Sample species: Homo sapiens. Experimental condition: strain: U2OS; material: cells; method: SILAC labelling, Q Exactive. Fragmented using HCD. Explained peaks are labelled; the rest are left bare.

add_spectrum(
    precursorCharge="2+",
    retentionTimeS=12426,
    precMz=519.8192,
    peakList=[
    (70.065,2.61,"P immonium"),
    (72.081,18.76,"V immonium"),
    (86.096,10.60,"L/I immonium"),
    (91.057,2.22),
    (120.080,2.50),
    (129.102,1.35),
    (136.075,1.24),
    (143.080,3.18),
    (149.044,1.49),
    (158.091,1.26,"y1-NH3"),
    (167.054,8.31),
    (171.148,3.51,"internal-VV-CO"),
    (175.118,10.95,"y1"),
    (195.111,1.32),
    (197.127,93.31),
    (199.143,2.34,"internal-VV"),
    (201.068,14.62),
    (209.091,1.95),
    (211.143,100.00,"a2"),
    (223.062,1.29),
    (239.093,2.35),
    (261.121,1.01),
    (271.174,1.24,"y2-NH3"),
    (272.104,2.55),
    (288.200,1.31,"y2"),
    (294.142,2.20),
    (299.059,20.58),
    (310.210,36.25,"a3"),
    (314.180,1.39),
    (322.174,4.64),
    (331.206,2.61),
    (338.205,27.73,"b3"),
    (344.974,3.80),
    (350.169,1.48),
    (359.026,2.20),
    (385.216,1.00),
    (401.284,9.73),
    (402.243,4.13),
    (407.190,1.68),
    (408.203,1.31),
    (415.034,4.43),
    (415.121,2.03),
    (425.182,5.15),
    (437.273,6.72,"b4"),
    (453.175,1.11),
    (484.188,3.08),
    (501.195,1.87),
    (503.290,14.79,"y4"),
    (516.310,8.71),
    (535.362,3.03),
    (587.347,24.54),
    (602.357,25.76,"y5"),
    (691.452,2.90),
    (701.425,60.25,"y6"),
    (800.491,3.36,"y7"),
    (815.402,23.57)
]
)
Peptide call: [+42.0106]-PVVVVSQLR (99%)
Modified residues: acetylation on the N-terminus
Elemental formula: C47H83N13O13
Precursor error: +0.5 ppm
Bonds covered: 6 of 8
Precursor neutral mass: 1037.624 Da
Order not shown by the fragments: P1-V2, S6-Q7